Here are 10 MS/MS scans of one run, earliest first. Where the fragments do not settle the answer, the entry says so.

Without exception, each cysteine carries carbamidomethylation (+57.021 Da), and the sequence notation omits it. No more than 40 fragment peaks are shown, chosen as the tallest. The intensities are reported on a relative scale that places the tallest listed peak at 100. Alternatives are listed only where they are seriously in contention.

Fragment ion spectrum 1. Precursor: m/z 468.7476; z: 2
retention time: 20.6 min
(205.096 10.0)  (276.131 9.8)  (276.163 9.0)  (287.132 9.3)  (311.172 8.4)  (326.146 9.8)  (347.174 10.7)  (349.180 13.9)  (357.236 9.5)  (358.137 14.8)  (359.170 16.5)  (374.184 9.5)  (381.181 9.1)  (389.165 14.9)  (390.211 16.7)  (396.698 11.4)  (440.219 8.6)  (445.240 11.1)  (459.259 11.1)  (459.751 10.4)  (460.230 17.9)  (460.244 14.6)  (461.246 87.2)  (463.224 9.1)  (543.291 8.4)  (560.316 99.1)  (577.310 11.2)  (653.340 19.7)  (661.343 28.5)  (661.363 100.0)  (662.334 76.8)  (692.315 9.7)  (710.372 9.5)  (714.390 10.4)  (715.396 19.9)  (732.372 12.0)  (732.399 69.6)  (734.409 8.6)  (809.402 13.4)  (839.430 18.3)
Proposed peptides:
#1 GFATVANTR | almost certain, 99%
Explained peaks: 661.363 y6; 560.316 y5; 461.246 y4; 732.399 y7; 460.230 prec-17^2; 390.211 y3; 359.170 b4-18; 459.751 prec-18^2; 714.390 y7-18; 205.096 b2; 276.131 b3; 287.132 int. ANT; 276.163 y2; 543.291 y5-17

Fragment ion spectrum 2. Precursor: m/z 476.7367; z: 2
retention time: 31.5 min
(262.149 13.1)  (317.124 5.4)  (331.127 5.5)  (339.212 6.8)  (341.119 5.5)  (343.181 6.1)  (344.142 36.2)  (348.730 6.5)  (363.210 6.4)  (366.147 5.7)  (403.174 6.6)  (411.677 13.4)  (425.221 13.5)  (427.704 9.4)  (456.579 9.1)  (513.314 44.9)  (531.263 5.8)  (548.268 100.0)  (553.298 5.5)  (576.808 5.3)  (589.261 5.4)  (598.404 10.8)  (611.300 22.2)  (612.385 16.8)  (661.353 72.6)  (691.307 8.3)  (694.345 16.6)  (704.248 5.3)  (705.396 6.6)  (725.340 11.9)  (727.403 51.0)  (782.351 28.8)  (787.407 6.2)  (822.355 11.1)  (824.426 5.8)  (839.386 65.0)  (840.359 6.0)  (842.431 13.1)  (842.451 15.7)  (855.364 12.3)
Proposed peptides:
#1 LGGNWYSR | almost certain, 99%
Explained peaks: 839.386 y7; 782.351 y6; 611.300 y4; 425.221 y3; 411.677 y7-17^2; 262.149 y2; 725.340 y5; 822.355 y7-17; 691.307 b6

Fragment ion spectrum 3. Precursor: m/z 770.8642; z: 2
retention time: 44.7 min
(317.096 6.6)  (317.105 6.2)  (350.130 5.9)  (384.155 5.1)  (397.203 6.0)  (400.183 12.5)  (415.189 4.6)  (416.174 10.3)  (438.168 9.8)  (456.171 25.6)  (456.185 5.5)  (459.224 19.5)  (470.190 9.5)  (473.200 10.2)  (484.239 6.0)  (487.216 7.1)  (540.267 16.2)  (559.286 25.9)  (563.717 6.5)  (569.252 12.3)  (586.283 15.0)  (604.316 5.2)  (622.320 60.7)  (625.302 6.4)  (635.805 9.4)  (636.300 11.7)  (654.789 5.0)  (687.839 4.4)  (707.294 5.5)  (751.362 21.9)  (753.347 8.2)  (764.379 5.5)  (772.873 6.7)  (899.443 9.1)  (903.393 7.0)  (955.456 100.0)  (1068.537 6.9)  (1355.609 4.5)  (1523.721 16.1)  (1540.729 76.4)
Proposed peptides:
#1 VSDNGIGFEPQYSK | highly likely, 90%
Explained peaks: 955.456 y8; 1540.729 prec; 622.320 y5; 456.171 b5-17; 751.362 y6; 586.283 b6; 400.183 int. DNGI; 569.252 b6-17; 416.174 b4; 473.200 b5; 1068.537 y9

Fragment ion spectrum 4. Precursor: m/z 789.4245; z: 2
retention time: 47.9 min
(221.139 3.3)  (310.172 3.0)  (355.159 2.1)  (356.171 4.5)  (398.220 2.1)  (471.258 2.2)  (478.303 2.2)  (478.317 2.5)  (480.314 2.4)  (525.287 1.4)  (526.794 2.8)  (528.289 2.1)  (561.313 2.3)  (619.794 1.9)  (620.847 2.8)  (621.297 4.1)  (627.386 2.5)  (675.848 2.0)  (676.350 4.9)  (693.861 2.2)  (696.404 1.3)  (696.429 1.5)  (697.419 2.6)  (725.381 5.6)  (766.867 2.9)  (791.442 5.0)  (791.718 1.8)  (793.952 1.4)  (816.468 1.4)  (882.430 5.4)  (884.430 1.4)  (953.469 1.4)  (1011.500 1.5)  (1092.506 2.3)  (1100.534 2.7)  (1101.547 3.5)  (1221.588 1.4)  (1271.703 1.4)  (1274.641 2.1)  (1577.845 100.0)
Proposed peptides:
#1 KVLHFAPEQAFYK | highly likely, 90%
Explained peaks: 1577.845 prec; 725.381 y12^2; 882.430 y7; 1101.547 y9 isotope; 310.172 y2; 1100.534 y9; 478.317 b4; 561.313 b10^2; 528.289 y4; 675.848 y11^2; 696.429 b6; 953.469 y8

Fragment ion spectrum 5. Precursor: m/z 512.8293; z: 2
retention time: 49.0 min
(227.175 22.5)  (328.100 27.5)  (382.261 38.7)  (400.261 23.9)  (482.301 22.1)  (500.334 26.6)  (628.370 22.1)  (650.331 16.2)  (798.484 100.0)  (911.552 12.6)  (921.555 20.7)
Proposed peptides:
#1 LLGIEVPKR | almost certain, 99%
Explained peaks: 798.484 y7; 400.261 y3; 227.175 b2; 482.301 y4-17; 628.370 y5; 911.552 y8

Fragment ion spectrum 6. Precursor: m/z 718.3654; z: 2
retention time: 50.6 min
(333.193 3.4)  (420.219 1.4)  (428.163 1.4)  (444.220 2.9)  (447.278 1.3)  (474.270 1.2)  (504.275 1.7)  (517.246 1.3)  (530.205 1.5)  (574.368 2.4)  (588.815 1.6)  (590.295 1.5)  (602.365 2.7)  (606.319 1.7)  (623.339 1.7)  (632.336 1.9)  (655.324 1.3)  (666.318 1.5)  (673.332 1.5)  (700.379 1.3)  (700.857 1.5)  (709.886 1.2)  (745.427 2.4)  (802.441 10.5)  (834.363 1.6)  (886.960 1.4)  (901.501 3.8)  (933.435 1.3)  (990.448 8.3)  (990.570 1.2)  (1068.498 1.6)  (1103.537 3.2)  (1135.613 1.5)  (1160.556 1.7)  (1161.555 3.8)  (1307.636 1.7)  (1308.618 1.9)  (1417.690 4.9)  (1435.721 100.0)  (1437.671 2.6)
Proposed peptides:
#1 LM[Oxidation]SAIKDAETGQR | about even, 60%
Explained peaks: 1435.721 prec; 444.220 y4-17; 590.295 y5

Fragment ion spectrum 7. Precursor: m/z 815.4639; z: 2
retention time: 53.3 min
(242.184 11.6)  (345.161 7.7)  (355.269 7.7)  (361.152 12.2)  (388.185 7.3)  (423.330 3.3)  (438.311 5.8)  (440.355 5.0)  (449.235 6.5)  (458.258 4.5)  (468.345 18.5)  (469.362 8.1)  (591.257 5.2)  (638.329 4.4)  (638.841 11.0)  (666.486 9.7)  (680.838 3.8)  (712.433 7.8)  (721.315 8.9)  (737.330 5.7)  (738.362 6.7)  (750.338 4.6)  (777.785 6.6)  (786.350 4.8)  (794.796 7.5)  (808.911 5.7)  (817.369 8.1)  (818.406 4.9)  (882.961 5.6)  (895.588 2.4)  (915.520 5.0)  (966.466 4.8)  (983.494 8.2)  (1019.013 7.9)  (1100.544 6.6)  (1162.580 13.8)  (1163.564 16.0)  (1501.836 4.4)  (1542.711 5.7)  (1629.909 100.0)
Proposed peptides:
#1 KIILPVGATPTDYNK | highly likely, 90%
Explained peaks: 1629.909 prec; 468.345 b4; 1162.580 y11; 242.184 b2; 355.269 b3; 440.355 a4; 966.466 y9; 638.329 y12^2; 1501.836 y14

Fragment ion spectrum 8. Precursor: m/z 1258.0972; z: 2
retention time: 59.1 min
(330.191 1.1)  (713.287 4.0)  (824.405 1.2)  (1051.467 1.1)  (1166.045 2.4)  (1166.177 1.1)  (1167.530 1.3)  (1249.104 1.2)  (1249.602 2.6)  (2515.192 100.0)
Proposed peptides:
#1 SPHEFDAGGHSLLQNTTNFDISK | about even, 60%
Explained peaks: 2515.192 prec; 713.287 b6; 1249.602 prec-17^2; 1166.045 y21^2; 1249.104 prec-18^2; 824.405 y7

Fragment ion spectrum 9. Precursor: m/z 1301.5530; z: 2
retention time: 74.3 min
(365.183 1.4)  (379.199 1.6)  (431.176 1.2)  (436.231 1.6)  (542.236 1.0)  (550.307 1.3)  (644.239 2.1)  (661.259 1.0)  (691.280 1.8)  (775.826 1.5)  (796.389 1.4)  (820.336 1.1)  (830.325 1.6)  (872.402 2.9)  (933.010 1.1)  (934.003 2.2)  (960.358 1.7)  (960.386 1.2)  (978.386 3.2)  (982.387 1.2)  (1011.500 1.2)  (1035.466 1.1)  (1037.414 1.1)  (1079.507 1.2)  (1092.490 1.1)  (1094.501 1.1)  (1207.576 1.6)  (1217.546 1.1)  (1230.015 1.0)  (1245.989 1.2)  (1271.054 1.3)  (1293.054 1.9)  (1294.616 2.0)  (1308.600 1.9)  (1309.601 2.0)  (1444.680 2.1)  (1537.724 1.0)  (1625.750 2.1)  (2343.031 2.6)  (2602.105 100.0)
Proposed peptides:
#1 EMSANQWMSTQTTAYCLYAMSK | highly likely, 90%
Explained peaks: 2602.105 prec; 978.386 b8; 872.402 y7; 644.239 b6-17; 1309.601 y11 isotope; 1293.054 prec-17^2; 1308.600 y11; 960.358 b8-18; 436.231 y4; 830.325 b7-17; 365.183 y3; 1035.466 y8; 1092.490 y18^2; 661.259 b6; 1537.724 y13

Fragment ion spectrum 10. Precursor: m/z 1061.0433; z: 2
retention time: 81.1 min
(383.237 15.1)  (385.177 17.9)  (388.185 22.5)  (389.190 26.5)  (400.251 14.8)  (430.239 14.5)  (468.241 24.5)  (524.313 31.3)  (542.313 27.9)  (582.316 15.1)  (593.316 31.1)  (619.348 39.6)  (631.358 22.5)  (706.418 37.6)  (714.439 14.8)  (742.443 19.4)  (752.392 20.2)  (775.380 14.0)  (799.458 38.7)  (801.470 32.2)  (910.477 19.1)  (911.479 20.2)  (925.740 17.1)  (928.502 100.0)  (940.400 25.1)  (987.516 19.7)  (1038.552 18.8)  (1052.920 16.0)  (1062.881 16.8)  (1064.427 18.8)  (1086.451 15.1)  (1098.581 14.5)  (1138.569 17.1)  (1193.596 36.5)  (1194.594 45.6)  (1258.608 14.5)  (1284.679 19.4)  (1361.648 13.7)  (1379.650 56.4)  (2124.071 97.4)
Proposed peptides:
#1 DIISLSLGEPDFNTPDFIK | highly likely, 90%
Explained peaks: 928.502 b9; 1379.650 y12; 1194.594 y10 isotope; 619.348 y5; 799.458 b8; 1193.596 y10; 524.313 b5-18; 742.443 b7; 714.439 a7; 1361.648 y12-18

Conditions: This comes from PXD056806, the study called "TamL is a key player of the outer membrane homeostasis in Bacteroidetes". The biological material was derived from Flavobacterium johnsoniae. Sample conditions: medium: CYE medium. The peptides come from proteins digested with trypsin. The instrument was timsTOF Pro.